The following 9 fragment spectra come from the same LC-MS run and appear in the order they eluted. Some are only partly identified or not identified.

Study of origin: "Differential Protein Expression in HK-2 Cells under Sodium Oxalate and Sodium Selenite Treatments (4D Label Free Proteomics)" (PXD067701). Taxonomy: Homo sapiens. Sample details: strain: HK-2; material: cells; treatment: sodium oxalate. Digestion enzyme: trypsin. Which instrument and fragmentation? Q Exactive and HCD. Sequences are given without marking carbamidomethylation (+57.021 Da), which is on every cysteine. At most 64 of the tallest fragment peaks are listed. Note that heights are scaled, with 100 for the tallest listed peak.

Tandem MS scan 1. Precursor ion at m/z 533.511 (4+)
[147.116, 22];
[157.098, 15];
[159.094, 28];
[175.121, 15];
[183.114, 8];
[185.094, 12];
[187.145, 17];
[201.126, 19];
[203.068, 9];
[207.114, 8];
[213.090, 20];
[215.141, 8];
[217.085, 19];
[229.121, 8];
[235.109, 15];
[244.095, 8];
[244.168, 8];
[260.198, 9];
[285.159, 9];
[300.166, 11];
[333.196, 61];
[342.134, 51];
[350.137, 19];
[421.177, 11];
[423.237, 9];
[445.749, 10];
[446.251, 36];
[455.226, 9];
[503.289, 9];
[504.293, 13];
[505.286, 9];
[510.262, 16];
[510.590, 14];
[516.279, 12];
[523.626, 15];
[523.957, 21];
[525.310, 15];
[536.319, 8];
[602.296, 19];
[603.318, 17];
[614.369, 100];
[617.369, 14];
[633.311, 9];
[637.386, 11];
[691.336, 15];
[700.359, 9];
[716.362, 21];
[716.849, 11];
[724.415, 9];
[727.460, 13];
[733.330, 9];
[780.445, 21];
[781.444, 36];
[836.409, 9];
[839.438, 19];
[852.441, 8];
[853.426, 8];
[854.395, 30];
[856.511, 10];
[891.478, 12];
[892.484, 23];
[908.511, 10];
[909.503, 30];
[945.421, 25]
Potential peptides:
1. DEQDVLLVHHPDMPENSR (60%)
Measured neutral mass: 2130.015 Da
Annotation: 175.121: y1+, 602.296: y5+, 733.330: y6+, 945.421: y8+, 633.311: b11-H2O++, 691.336: b12-NH3++, 217.085: a2+

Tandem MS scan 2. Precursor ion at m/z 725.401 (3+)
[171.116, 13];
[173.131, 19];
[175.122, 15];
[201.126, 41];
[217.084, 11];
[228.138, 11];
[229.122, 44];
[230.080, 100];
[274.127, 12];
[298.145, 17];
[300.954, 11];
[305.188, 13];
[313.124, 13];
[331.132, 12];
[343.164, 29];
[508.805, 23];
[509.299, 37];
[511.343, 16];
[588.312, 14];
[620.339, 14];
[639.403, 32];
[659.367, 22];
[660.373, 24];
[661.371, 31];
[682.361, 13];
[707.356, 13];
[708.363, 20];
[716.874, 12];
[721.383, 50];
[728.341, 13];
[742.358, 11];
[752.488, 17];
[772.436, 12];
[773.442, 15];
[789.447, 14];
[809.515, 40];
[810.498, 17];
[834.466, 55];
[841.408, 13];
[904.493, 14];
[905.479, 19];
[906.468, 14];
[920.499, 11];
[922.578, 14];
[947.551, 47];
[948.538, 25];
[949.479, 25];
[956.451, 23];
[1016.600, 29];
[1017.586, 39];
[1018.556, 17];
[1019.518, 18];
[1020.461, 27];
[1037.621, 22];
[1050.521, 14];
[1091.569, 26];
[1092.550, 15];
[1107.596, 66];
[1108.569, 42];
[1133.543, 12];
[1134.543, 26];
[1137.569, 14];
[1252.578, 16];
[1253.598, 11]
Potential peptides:
1. RILQQLGLDSTCEDSIVVK (99%)
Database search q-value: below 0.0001 | Protein match: Hexokinase HKDC1 (HKDC1, Q2TB90) | Taxon: Homo sapiens | Measured neutral mass: 2173.181 Da
Annotation: 173.131: y3++, 789.447: y7+, 949.479: y8+, 1050.521: y9+, 1137.569: y10+, 1252.578: y11+, 511.343: b4+, 639.403: b5+, 752.488: b6+, 809.515: b7+, 1037.621: b9+, 906.468: b16-H2O++

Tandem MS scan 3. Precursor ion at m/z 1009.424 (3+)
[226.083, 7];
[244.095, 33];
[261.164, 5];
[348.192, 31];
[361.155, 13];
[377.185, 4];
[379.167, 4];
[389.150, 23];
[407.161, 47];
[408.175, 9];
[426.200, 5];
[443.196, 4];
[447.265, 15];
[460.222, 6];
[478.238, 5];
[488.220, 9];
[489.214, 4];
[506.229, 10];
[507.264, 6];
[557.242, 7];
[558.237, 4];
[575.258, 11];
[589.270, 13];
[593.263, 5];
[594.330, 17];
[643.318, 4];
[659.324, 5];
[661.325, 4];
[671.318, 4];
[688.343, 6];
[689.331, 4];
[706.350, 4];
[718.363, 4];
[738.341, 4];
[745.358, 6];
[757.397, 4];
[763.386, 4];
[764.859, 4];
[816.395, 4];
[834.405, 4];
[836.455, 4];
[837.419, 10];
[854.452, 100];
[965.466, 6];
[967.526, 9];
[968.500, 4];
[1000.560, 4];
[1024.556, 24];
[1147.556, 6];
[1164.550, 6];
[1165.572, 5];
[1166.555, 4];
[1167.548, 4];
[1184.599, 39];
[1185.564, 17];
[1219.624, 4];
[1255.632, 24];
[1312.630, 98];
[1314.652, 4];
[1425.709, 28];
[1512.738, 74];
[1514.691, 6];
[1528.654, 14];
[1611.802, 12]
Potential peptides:
1. GCQDFGWDPCFQPDGYEQTYAEMPK (60%)
Measured neutral mass: 3025.250 Da
Annotation: 738.341: y6+, 1528.654: y13+

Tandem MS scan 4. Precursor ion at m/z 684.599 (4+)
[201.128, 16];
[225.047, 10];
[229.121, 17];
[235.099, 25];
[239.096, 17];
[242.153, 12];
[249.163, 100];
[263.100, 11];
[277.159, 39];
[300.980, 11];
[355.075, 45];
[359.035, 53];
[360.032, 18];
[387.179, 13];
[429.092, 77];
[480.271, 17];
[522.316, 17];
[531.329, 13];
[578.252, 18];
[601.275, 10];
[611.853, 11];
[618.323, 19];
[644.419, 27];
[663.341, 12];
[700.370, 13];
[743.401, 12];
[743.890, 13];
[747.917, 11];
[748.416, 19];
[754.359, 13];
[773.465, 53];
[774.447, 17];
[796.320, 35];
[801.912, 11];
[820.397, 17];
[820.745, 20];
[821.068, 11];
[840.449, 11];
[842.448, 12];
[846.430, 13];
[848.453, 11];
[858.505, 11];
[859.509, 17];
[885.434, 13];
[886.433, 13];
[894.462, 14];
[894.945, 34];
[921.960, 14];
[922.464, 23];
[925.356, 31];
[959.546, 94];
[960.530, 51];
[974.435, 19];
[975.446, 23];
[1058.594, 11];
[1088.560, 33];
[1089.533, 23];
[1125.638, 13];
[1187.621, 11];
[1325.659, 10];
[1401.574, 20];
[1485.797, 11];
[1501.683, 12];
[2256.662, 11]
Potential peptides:
1. YLAEWMVHGYPSENVWELDLKR (90%)
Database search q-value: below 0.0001 | Protein match: Pyruvate dehydrogenase phosphatase regulatory subunit, mitochondrial (PDPR, Q8NCN5) | Taxon: Homo sapiens | Measured neutral mass: 2734.367 Da
Annotation: 531.329: y4+, 644.419: y5+, 773.465: y6+, 959.546: y7+, 480.271: y7++, 1485.797: y12+, 743.401: y12++, 921.960: y15++, 277.159: b2+, 249.163: a2+, 922.464: y15++ M+1

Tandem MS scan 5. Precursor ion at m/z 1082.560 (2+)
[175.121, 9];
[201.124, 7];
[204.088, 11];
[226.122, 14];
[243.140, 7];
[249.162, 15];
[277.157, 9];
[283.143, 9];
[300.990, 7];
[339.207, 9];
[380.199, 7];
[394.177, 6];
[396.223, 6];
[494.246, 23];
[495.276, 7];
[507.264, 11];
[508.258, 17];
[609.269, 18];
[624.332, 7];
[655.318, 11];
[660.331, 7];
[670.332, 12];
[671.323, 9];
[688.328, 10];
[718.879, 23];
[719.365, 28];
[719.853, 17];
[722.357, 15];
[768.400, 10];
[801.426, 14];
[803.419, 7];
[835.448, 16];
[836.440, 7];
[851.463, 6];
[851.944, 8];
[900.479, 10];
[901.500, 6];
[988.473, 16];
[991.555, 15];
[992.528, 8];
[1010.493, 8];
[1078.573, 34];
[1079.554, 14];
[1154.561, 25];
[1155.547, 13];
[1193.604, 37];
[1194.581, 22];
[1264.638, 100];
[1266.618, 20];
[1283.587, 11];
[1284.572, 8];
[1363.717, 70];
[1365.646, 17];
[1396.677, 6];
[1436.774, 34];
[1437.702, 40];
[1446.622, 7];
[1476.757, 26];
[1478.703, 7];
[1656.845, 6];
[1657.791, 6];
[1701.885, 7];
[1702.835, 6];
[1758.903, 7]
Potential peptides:
1. LYEGPQLVADSGVIIDTSMR (90%)
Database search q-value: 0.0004 | Protein match: Thrombospondin-3 (THBS3, P49746) | Taxon: Homo sapiens | Measured neutral mass: 2163.105 Da
Annotation: 175.121: y1+, 494.246: y4+, 609.269: y5+, 722.357: y6+, 835.448: y7+, 1078.573: y10+, 1193.604: y11+, 1264.638: y12+, 1363.717: y13+, 1476.757: y14+, 1701.885: y16+, 851.463: y16++, 1758.903: y17+, 277.157: b2+, 688.328: b6+, 801.426: b7+, 900.479: b8+, 670.332: b6-H2O+, 1155.547: b11-H2O+, 249.162: a2+, 283.143: internal GPQ, 339.207: internal PQL

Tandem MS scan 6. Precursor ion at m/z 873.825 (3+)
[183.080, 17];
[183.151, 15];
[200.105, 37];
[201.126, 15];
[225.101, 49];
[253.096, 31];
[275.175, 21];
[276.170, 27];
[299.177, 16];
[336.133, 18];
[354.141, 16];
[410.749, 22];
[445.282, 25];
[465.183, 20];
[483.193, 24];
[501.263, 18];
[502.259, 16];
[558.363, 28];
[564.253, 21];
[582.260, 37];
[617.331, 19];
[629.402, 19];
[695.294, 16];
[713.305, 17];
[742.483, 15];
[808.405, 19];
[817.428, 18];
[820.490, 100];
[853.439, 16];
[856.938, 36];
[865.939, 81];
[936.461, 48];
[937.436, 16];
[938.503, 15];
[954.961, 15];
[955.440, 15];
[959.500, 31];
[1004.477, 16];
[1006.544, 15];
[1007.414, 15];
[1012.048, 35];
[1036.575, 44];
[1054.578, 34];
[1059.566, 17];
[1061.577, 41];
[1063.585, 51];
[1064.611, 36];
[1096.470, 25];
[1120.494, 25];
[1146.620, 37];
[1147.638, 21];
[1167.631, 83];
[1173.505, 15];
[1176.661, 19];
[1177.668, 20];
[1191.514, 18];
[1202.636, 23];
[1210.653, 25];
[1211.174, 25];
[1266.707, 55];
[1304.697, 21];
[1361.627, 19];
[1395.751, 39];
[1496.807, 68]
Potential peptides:
1. AQQGIVFLDEVDKIGSVPGIHQLR (90%)
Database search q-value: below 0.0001 | Protein match: ATP-dependent clpX-like chaperone, mitochondrial (CLPX, O76031) | Taxon: Homo sapiens | Measured neutral mass: 2618.453 Da
Annotation: 820.490: y7+, 410.749: y7++, 1063.585: y10+, 1176.661: y11+, 938.503: y17++, 1012.048: y18++, 1061.577: y19++, 1146.620: y21++, 1210.653: y22++, 200.105: b2+, 183.080: b2-NH3+, 1177.668: y11+ M+1

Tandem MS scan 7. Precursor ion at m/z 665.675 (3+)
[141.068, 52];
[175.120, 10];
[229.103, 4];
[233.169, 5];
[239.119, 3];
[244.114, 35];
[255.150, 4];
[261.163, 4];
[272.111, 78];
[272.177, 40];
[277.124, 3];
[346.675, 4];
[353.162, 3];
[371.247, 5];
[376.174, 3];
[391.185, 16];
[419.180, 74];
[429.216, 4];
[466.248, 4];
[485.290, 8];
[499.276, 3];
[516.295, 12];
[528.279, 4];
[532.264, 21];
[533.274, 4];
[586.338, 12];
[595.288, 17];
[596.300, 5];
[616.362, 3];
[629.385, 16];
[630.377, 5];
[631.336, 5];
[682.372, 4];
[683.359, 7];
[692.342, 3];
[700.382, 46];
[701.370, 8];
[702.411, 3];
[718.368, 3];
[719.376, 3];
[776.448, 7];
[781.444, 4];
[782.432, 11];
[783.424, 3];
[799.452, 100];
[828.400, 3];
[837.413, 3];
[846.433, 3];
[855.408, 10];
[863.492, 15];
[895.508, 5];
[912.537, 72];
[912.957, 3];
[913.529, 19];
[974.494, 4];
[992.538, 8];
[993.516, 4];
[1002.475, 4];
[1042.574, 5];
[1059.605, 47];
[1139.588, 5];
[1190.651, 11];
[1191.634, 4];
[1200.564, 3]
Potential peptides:
1. THNLEPYFESFINNLR picked at isotope +1 (90%)
Measured neutral mass: 1994.003 Da (M+1 peak)
Annotation: 175.120: y1+, 516.295: y4+, 629.385: y5+, 776.448: y6+, 863.492: y7+, 992.538: y8+, 1139.588: y9+, 239.119: b2+, 353.162: b3+, 466.248: b4+, 595.288: b5+, 692.342: b6+, 346.675: b6++, 855.408: b7+, 1002.475: b8+, 499.276: y4-NH3+, 1200.564: b10-H2O+

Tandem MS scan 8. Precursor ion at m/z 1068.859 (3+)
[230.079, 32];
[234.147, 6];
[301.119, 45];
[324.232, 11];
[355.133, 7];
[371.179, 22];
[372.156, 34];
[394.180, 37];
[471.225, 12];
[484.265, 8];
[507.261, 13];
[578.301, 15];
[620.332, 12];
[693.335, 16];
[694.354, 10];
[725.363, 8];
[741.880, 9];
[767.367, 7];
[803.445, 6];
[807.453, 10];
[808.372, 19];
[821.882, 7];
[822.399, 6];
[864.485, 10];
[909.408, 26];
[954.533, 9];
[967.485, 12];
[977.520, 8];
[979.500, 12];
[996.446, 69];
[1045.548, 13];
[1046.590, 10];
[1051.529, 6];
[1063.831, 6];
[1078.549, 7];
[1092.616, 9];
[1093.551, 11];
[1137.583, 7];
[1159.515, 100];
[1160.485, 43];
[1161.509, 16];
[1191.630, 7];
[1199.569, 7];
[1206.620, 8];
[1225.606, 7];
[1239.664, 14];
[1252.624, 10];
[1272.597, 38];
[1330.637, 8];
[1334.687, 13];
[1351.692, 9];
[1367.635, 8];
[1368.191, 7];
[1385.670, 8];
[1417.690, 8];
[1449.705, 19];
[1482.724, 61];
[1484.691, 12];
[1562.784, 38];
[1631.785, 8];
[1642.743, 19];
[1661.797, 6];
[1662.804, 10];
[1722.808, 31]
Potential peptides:
1. DNAAVDGISLHLQDICPLLYSTDDAICSK (99%)
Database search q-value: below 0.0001 | Protein match: Nuclear pore complex protein Nup155 (NUP155, O75694) | Taxon: Homo sapiens | Measured neutral mass: 3203.555 Da
Annotation: 234.147: y2+, 394.180: y3+, 507.261: y4+, 578.301: y5+, 693.335: y6+, 808.372: y7+, 909.408: y8+, 996.446: y9+, 1159.515: y10+, 1272.597: y11+, 1385.670: y12+, 1482.724: y13+, 741.880: y13++, 1642.743: y14+, 821.882: y14++, 1367.635: y24++, 230.079: b2+, 301.119: b3+, 372.156: b4+, 471.225: b5+, 1093.551: b11+, 1206.620: b12+, 1334.687: b13+, 1449.705: b14+, 725.363: b14++, 1562.784: b15+, 1722.808: b16+, 355.133: b4-NH3+, 324.232: internal PLL, 371.179: internal ICP, 484.265: internal ICPL

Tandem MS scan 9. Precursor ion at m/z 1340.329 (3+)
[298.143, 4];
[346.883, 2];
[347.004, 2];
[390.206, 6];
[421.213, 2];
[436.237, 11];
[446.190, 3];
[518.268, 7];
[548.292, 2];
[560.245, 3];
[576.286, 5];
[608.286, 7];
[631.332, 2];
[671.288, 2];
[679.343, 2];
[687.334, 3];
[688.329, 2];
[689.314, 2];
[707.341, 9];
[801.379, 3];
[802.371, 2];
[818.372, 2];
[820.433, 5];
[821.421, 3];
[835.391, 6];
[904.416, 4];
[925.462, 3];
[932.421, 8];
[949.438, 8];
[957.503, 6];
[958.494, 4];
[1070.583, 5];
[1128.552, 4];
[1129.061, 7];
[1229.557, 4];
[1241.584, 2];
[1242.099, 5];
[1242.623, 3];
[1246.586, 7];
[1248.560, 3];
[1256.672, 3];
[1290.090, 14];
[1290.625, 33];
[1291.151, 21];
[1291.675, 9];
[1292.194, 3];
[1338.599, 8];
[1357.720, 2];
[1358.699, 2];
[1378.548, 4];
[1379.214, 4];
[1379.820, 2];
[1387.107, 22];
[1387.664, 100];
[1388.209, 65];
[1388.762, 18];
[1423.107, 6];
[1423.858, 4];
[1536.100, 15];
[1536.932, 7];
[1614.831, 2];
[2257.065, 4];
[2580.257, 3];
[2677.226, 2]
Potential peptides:
1. FLEWMQNPEAPPPPEPTWEEQQTSVLHLVGDNFR (90%)
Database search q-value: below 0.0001 | Protein match: Protein disulfide-isomerase A5 (PDIA5, Q14554) | Taxon: Homo sapiens | Measured neutral mass: 4017.965 Da
Annotation: 436.237: y3+, 608.286: y5+, 707.341: y6+, 820.433: y7+, 957.503: y8+, 1070.583: y9+, 1256.672: y11+, 1357.720: y12+, 1128.552: y19++, 1241.584: y21++, 390.206: b3+, 576.286: b4+, 835.391: b6+, 949.438: b7+, 1246.586: b10+, 689.314: b5-H2O+, 818.372: b6-NH3+, 932.421: b7-NH3+, 1229.557: b10-NH3+, 548.292: a4+, 1129.061: y19++ M+1